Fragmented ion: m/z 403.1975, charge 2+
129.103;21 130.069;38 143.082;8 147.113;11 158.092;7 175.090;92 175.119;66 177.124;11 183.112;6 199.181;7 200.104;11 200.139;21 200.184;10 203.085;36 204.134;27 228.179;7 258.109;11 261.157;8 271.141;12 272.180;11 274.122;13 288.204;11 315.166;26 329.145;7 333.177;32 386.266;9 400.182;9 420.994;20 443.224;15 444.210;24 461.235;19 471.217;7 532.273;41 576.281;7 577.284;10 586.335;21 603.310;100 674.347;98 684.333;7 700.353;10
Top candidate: MAAAQEGK
Probability: 99%
Modified residues: none | Elemental formula: C32H56N10O12S | Precursor mass error: +0.6 ppm | Intensity explained: 68% | Bonds covered: 7 of 7 | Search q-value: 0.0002 | Measured neutral mass: 804.380 Da | Specificity: one end was not made by the enzyme | Order not shown by the fragments: none
Fragment ions: 129.103 -> y1-H2O, 143.082 -> internal-AA, 147.113 -> y1, 175.090 -> a2, 200.104 -> internal-AQ, 203.085 -> b2, 204.134 -> y2, 258.109 -> internal-QE, 271.141 -> internal-AAQ, 274.122 -> b3, 315.166 -> y3-H2O, 329.145 -> internal-AQE, 333.177 -> y3, 400.182 -> internal-AAQE, 443.224 -> y4-H2O, 444.210 -> y4-NH3, 461.235 -> y4, 532.273 -> y5, 603.310 -> y6, 674.347 -> y7

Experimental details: The biological source of the sample is Moorella thermoacetica ATCC 39073. Recorded for this sample: strain: ATCC 39073. Protein digestion was performed with trypsin. Measured on Orbitrap Fusion Lumos (HCD).